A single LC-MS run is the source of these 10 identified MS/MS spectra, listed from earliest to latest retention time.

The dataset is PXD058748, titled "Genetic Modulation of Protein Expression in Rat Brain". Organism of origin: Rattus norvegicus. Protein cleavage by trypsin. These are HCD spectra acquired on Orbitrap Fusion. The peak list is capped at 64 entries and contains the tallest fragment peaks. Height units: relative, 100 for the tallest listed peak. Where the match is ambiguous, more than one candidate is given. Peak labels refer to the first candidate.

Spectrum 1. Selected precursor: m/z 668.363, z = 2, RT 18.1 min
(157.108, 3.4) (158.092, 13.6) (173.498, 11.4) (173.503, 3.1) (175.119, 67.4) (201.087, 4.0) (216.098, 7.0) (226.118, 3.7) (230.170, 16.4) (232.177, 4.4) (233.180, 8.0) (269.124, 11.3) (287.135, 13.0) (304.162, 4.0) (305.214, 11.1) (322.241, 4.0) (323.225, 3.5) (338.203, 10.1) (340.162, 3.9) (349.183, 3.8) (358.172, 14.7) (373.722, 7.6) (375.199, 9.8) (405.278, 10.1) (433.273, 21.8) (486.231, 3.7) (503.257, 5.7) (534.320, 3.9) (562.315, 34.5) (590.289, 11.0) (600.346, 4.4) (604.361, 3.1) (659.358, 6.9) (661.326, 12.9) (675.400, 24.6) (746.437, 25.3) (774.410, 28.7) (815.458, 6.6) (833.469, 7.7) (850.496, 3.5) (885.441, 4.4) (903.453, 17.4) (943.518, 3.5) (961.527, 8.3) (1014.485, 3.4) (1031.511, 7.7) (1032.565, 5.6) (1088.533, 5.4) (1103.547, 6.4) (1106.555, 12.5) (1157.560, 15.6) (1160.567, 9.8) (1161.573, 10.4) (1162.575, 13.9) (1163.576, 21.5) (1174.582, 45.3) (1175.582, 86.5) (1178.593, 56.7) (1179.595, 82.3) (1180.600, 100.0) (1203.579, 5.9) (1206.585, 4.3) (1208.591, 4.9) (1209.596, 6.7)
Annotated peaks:
175.119,y1 +R
304.162,y2 +E
375.199,y3 +A
503.257,y4 +Q
590.289,y5 +S
661.326,y6 +A
774.410,y7 +L
903.453,y8 +E
433.273,b1 +[TMTpro]-Q
562.315,b2 +E
675.400,b3 +L
746.437,b4 +A
833.469,b5 +S
961.527,b6 +Q
1032.565,b7 +A
157.108,y1-H2O
158.092,y1-NH3
287.135,y2-NH3
358.172,y3-NH3
486.231,y4-NH3
885.441,y8-H2O
815.458,b5-H2O
943.518,b6-H2O
405.278,a1
534.320,a2
659.358,precursor-H2O++
305.214,intact tag
Best hit: [TMTpro]-QELASQAER [very strong]
Backbone bonds with an ion: 8 of 8 | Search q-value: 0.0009 | Protein's organism: Rattus norvegicus | Observed mass: 1334.711 Da

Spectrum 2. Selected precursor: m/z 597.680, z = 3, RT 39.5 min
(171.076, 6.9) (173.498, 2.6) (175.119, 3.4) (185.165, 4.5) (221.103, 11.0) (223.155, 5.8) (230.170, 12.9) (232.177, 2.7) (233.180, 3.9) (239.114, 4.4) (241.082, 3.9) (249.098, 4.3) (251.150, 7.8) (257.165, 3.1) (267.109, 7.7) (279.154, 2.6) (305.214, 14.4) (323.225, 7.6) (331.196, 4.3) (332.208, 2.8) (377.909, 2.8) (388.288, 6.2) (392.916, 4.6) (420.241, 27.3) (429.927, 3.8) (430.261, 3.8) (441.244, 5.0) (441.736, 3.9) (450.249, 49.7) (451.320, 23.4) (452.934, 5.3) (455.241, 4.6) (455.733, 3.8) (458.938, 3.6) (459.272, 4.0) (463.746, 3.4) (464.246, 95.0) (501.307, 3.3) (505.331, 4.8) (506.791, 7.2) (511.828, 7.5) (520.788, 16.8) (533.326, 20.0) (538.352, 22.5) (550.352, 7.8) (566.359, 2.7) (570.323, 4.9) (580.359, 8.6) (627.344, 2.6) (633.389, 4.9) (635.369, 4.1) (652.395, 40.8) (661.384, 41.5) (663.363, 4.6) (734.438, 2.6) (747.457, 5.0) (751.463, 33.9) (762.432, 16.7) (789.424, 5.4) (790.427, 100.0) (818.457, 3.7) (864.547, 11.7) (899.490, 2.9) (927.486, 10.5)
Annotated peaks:
451.320,y1 +K[TMTpro]
538.352,y2 +S
652.395,y3 +N
751.463,y4 +V
864.547,y5 +L
501.307,y6++ +H
420.241,b1 +[TMTpro]-D
533.326,b2 +L
661.384,b3 +Q
790.427,b4 +E
927.486,b5 +H
464.246,b5++
520.788,b6++ +L
570.323,b7++ +V
627.344,b8++ +N
635.369,y3-NH3
734.438,y4-NH3
455.241,b5-H2O++
455.733,b5-NH3++
505.331,a2
633.389,a3
762.432,a4
899.490,a5
223.155,internal-HL-CO
239.114,internal-EH-CO
249.098,internal-EH-H2O
251.150,internal-HL
267.109,internal-EH
305.214,intact tag
Best hit: [TMTpro]-DLQEHLVNSK[TMTpro] [very strong]
Backbone bonds with an ion: 9 of 9 | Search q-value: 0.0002 | Observed mass: 1790.018 Da

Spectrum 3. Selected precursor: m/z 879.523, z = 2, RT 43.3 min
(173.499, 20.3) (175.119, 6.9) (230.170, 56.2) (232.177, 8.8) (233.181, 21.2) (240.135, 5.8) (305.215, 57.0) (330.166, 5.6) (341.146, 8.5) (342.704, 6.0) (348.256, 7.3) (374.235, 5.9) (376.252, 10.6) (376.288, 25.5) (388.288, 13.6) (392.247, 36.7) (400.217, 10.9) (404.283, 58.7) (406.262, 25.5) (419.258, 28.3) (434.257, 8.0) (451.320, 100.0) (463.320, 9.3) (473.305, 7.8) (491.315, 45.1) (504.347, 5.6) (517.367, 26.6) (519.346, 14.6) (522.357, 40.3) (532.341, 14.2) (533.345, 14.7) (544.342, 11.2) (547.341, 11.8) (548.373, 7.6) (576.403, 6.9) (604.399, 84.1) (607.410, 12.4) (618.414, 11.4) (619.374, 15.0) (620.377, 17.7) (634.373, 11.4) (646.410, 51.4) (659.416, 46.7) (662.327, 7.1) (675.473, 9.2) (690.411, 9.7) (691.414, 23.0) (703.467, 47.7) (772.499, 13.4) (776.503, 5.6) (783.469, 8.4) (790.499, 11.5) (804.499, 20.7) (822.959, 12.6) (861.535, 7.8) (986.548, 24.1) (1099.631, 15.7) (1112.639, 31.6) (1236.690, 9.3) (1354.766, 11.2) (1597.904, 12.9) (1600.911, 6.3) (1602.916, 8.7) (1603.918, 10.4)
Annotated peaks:
451.320,y1 +K[TMTpro]
522.357,y2 +A
659.416,y3 +H
772.499,y4 +I
1112.639,y7 +PNE
1354.766,y9 +IE
404.283,b1 +[TMTpro]-V
517.367,b2 +I
646.410,b3 +E
986.548,b6 +PNE
1099.631,b7 +I
1236.690,b8 +H
504.347,y2-H2O
376.288,a1
618.414,a3
341.146,internal-EPN
662.327,internal-PNEIHA
305.215,intact tag
Best hit: [TMTpro]-VIEPNEIHAK[TMTpro] [very strong]
Backbone bonds with an ion: 7 of 9 | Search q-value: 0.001 | Protein's organism: Rattus norvegicus | Observed mass: 1757.031 Da

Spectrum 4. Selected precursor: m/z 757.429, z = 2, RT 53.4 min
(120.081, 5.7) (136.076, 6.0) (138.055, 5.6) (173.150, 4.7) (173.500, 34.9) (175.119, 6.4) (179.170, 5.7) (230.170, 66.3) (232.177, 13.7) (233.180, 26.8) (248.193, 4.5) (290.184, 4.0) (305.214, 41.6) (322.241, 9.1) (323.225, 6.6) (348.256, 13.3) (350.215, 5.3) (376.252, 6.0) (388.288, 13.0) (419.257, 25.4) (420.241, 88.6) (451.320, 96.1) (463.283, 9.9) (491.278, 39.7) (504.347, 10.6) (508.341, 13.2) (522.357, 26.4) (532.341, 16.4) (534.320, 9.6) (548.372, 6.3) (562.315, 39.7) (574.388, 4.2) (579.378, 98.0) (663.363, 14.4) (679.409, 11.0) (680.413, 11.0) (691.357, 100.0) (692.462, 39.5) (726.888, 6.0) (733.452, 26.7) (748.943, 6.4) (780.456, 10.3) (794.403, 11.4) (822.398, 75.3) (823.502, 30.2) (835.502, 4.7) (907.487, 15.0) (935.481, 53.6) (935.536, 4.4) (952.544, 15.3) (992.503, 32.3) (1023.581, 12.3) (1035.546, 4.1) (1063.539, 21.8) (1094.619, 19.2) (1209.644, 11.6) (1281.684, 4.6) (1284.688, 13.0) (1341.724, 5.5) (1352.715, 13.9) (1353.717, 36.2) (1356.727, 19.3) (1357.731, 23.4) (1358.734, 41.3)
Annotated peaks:
451.320,y1 +K[TMTpro]
522.357,y2 +A
579.378,y3 +G
692.462,y4 +L
823.502,y5 +M
952.544,y6 +E
1023.581,y7 +A
1094.619,y8 +A
420.241,b1 +[TMTpro]-D
491.278,b2 +A
562.315,b3 +A
691.357,b4 +E
822.398,b5 +M
935.481,b6 +L
992.503,b7 +G
1063.539,b8 +A
504.347,y2-H2O
463.283,a2
534.320,a3
663.363,a4
794.403,a5
907.487,a6
1035.546,a8
305.214,intact tag
Best hit: [TMTpro]-DAAEMLGAK[TMTpro] [very strong]
Backbone bonds with an ion: 8 of 8 | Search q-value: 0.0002 | Protein's organism: Rattus norvegicus | Observed mass: 1512.843 Da

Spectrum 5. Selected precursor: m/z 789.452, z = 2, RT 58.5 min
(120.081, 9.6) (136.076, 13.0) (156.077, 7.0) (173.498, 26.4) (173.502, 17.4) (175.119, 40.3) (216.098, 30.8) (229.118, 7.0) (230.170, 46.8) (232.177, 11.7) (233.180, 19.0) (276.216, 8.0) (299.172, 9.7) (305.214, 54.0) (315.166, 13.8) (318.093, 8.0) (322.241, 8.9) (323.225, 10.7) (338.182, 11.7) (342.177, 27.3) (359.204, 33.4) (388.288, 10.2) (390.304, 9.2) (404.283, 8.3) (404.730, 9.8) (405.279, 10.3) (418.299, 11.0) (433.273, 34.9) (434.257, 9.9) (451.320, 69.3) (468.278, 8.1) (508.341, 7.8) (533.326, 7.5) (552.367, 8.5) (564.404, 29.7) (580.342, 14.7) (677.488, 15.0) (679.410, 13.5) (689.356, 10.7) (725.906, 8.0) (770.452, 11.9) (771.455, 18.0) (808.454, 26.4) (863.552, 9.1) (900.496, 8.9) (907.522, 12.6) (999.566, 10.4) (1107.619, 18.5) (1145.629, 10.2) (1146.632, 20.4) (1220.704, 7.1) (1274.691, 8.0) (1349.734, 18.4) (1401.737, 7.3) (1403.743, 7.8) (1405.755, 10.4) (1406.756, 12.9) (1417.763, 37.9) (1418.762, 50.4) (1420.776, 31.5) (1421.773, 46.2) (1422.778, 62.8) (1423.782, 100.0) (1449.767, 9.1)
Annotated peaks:
175.119,y1 +R
359.204,y3 +PS
770.452,y7
1145.629,y10 +FVE
433.273,b1 +[TMTpro]-Q
580.342,b2 +F
679.410,b3 +V
808.454,b4 +E
907.522,b5 +V
342.177,y3-NH3
405.279,a1
120.081,immonium F
305.214,intact tag
Best hit: [TMTpro]-QFVEVQALPSR [very strong]
Backbone bonds with an ion: 7 of 10 | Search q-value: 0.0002 | Observed mass: 1576.889 Da

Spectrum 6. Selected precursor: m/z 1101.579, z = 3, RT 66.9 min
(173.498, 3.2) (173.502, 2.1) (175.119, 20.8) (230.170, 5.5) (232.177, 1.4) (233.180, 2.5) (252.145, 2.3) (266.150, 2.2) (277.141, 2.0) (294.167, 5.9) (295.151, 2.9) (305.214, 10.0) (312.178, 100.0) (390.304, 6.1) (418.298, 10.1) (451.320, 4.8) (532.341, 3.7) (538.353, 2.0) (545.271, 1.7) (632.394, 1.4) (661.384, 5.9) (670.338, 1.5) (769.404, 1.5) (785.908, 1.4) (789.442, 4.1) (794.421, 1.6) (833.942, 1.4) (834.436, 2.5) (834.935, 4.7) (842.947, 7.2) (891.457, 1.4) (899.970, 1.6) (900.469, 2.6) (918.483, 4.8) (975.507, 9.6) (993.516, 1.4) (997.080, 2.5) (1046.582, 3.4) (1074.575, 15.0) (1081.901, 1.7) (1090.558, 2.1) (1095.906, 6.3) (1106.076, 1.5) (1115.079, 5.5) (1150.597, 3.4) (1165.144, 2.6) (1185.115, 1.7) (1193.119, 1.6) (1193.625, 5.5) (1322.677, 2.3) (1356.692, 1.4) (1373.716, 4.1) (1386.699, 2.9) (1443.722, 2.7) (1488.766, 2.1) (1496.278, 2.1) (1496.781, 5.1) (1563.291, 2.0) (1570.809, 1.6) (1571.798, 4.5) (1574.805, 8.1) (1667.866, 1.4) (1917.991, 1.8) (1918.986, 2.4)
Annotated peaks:
175.119,y1 +R
312.178,y2 +H
1150.597,y10
794.421,y14++
842.947,y15++ +P
899.970,y16++ +N
1115.079,y20++
1193.119,y22++ +GV
418.298,b1 +[TMTpro]-L
532.341,b2 +N
661.384,b3 +E
789.442,b4 +Q
918.483,b5 +E
975.507,b6 +G
1074.575,b7 +V
1496.278,b25++
294.167,y2-H2O
295.151,y2-NH3
1570.809,y14-NH3
785.908,y14-NH3++
1667.866,y15-NH3
833.942,y15-H2O++
834.436,y15-NH3++
891.457,y16-NH3++
1106.076,y20-H2O++
900.469,b5-H2O
390.304,a1
1046.582,a7
1095.906,precursor-NH3+++
545.271,internal-PSVFN
305.214,intact tag
834.935,y15-NH3++ M+1
1496.781,b25++ M+1
Best hit: [TMTpro]-LNEQEGVPSVFNPPPSRPLQVNTADHR [very strong]
Backbone bonds with an ion: 13 of 26 | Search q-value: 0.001 | Observed mass: 3301.715 Da

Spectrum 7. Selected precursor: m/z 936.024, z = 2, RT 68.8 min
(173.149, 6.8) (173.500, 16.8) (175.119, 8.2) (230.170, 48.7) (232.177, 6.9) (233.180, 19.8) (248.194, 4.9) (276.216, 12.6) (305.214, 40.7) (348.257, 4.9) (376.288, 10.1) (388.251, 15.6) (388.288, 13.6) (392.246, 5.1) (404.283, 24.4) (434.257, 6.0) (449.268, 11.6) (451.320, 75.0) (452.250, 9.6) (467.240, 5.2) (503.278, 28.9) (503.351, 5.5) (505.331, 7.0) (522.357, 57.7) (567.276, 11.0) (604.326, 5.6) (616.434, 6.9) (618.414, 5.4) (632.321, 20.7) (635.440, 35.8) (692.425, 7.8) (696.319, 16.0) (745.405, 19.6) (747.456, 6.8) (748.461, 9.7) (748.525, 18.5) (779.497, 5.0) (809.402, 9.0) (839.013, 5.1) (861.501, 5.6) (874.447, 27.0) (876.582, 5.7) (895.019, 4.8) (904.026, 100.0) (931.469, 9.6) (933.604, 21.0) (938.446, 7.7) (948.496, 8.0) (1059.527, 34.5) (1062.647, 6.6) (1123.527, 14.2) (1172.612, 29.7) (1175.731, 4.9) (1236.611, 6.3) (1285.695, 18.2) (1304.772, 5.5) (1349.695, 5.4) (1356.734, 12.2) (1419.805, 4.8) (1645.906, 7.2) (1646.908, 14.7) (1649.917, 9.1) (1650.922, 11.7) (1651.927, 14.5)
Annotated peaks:
451.320,y1 +K[TMTpro]
522.357,y2 +A
635.440,y3 +L
748.525,y4 +L
876.582,y5 +Q
933.604,y6 +G
1062.647,y7 +E
1175.731,y8 +L
1304.772,y9 +E
1419.805,y10 +D
452.250,b1 +[TMTpro]-M[Oxidation]
567.276,b2 +D
696.319,b3 +E
809.402,b4 +L
938.446,b5 +E
1123.527,b7 +GQ
1236.611,b8 +L
1349.695,b9 +L
505.331,y2-NH3
618.414,y3-NH3
503.278,b2-CH4SO
632.321,b3-CH4SO
745.405,b4-CH4SO
874.447,b5-CH4SO
931.469,b6-CH4SO
1059.527,b7-CH4SO
1172.612,b8-CH4SO
1285.695,b9-CH4SO
1356.734,b10-CH4SO
904.026,precursor-CH4SO++
305.214,intact tag
Best hit: [TMTpro]-M[Oxidation]DELEGQLLAK[TMTpro] [very strong]
Backbone bonds with an ion: 10 of 10 | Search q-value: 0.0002 | Protein's organism: Rattus norvegicus | Observed mass: 1870.033 Da

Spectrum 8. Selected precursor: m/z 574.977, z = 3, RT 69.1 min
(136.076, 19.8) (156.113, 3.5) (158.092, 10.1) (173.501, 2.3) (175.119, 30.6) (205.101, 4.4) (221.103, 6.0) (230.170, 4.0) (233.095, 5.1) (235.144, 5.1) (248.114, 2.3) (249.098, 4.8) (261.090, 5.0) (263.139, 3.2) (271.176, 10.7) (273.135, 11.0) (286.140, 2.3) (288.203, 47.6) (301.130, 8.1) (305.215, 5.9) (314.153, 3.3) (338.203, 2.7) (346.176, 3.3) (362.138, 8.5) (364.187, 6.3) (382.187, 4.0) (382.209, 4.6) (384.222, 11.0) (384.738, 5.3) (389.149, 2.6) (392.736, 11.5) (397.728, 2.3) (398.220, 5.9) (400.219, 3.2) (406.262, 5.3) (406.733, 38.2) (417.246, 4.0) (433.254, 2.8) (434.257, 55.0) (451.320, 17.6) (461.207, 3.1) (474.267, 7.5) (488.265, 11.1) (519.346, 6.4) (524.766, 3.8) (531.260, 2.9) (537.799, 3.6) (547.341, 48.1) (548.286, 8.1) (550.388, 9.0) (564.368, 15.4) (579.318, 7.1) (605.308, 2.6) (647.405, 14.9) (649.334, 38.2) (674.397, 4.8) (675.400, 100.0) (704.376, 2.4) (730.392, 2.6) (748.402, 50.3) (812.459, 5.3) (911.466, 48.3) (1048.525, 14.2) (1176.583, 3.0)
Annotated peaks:
175.119,y1 +R
288.203,y2 +L
417.246,y3 +E
548.286,y4 +M
649.334,y5 +T
748.402,y6 +V
911.466,y7 +Y
1048.525,y8 +H
524.766,y8++
1176.583,y9 +Q
434.257,b1 +[TMTpro]-E
547.341,b2 +L
675.400,b3 +Q
812.459,b4 +H
406.733,b4++
488.265,b5++ +Y
537.799,b6++ +V
158.092,y1-NH3
271.176,y2-NH3
400.219,y3-NH3
531.260,y4-NH3
730.392,y6-H2O
397.728,b4-H2O++
398.220,b4-NH3++
579.318,b7-H2O++
406.262,a1
519.346,a2
647.405,a3
205.101,internal-TM-CO
233.095,internal-TM
235.144,internal-YV-CO
261.090,internal-ME
263.139,internal-YV
273.135,internal-HY-CO
301.130,internal-HY
346.176,internal-YVT-H2O
362.138,internal-TME
364.187,internal-YVT
461.207,internal-VTME
136.076,immonium Y
305.215,intact tag
Best hit: [TMTpro]-ELQHYVTMELR [very strong]
Backbone bonds with an ion: 10 of 10 | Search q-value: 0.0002 | Protein's organism: Rattus norvegicus | Observed mass: 1721.909 Da

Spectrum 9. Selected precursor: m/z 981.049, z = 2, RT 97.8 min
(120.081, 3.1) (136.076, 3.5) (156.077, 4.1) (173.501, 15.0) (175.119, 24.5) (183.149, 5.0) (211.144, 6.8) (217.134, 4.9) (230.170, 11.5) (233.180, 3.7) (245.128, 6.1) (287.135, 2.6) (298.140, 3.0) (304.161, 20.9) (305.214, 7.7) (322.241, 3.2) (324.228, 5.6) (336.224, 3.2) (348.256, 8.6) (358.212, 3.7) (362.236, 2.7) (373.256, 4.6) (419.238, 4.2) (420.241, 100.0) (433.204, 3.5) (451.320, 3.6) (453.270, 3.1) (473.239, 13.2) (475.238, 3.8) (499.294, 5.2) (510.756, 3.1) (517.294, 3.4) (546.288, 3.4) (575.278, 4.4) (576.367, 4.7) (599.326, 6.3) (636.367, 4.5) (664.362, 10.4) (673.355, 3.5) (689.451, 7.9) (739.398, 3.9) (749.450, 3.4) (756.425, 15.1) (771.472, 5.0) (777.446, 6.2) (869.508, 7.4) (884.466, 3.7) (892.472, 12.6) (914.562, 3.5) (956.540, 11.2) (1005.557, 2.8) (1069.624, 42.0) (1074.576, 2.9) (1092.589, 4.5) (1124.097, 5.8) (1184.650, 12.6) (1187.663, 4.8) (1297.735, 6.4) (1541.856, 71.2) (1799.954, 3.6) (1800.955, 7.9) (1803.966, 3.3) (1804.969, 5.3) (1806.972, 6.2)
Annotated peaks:
175.119,y1 +R
304.161,y2 +E
433.204,y3 +E
546.288,y4 +I
756.425,y6 +PI
869.508,y7 +L
956.540,y8 +S
1069.624,y9 +I
1184.650,y10 +D
1297.735,y11 +I
1541.856,y13 +PF
420.241,b1 +[TMTpro]-D
517.294,b2 +P
664.362,b3 +F
777.446,b4 +I
892.472,b5 +D
1005.557,b6 +I
1092.589,b7 +S
287.135,y2-NH3
739.398,y6-NH3
1074.576,b7-H2O
1187.663,b8-H2O
636.367,a3
749.450,a4
183.149,internal-LP-CO
211.144,internal-LP
217.134,internal-PF-CO
245.128,internal-PF
324.228,internal-LPI
358.212,internal-PFI
453.270,internal-PIIE
473.239,internal-PFID
673.355,internal-PFIDIS
120.081,immonium F
305.214,intact tag
Best hit: [TMTpro]-DPFIDISLPIIEER [very strong]
Backbone bonds with an ion: 12 of 13 | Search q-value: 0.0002 | Observed mass: 1960.083 Da

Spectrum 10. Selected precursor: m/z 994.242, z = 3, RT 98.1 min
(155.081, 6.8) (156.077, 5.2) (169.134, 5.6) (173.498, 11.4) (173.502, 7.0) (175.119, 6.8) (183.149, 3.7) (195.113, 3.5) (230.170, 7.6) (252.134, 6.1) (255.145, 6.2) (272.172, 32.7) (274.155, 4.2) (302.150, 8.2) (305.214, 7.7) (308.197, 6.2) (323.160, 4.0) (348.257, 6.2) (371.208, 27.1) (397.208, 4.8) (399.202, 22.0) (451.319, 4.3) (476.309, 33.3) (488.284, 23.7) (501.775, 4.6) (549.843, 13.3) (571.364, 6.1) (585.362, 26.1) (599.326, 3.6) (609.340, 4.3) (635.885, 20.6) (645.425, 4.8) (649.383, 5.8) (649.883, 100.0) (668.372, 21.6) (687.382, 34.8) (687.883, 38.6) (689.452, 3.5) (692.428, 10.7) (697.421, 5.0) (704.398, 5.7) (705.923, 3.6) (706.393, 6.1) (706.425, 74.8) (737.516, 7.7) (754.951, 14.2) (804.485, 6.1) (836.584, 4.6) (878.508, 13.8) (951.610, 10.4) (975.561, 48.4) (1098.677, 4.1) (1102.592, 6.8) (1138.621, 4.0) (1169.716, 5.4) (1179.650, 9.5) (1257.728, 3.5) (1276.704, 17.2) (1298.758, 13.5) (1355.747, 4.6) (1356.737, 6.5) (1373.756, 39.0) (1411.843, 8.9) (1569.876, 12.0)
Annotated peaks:
175.119,y1 +R
272.172,y2 +P
668.372,y6
878.508,y8 +PI
975.561,y9 +P
488.284,y9++
1179.650,y11 +GF
1276.704,y12 +P
1373.756,y13 +P
687.382,y13++
1569.876,y15 +PV
737.516,b1 +[TMTpro]-K[TMTpro]
836.584,b2 +V
951.610,b3 +D
476.309,b3++
1098.677,b4 +F
549.843,b4++
1169.716,b5 +A
585.362,b5++
1298.758,b6 +E
649.883,b6++
1411.843,b7 +L
706.425,b7++
754.951,b8++ +P
804.485,b9++ +V
255.145,y2-NH3
1355.747,y13-H2O
1356.737,y13-NH3
697.421,b7-H2O++
155.081,internal-PG
195.113,internal-PP
252.134,internal-PPG
302.150,internal-PGF
308.197,internal-PPI
397.208,internal-PGLE
399.202,internal-PPGF
609.340,internal-PGFPPI
305.214,intact tag
687.883,y13++ M+1
Best hit: [TMTpro]-K[TMTpro]VDFAELPVPPGFPPIPGLEPR [very strong]
Backbone bonds with an ion: 16 of 21 | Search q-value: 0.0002 | Protein's organism: Rattus norvegicus | Observed mass: 2979.704 Da